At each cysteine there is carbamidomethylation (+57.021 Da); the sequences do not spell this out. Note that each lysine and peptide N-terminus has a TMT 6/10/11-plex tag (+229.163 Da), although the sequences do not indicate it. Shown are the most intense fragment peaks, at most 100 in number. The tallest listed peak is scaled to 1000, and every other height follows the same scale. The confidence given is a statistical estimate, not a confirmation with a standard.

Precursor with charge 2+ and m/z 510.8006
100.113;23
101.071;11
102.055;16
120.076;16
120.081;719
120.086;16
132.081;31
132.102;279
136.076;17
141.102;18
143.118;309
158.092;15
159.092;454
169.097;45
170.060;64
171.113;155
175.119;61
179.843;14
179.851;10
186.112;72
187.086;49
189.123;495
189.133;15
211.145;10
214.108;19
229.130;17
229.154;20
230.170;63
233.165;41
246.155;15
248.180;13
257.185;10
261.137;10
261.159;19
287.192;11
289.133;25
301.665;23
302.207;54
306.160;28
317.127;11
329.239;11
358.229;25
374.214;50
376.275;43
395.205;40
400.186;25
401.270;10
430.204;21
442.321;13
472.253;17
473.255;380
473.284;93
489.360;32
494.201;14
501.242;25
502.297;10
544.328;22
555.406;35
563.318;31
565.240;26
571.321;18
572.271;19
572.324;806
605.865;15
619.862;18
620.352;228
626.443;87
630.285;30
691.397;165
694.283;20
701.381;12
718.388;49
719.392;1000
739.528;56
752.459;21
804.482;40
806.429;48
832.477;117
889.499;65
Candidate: GADVFLGL
How sure: high, 99%
Mods: only the fixed ones
Molecular formula: C45[13C]4H78N9[15N]O13
Calculated monoisotopic mass: 1019.5854 Da
Precursor error: +1.2 ppm
Stretches of unproven order: none
Peak assignments: 132.10 = y1 +L, 189.12 = y2 +G, 302.21 = y3 +L, 287.19 = b1 +G, 358.23 = b2 +A, 473.26 = b3 +D, 572.32 = b4 +V, 719.39 = b5 +F, 832.48 = b6 +L, 889.50 = b7 +G, 171.11 = y2-H2O, 701.38 = b5-H2O, 544.33 = a4, 691.40 = a5, 804.48 = a6, 233.17 = int(FL-CO), 261.16 = int(FL), 120.08 = immonium F, 230.17 = whole tag

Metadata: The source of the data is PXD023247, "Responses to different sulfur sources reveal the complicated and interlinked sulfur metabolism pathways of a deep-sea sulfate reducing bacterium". Sample: Oceanidesulfovibrio marinus. The sample: run type: fraction series; strain: CS1; material: cells. Enzymatic digestion was performed using trypsin. Spectra from Q Exactive Plus, fragmentation method HCD.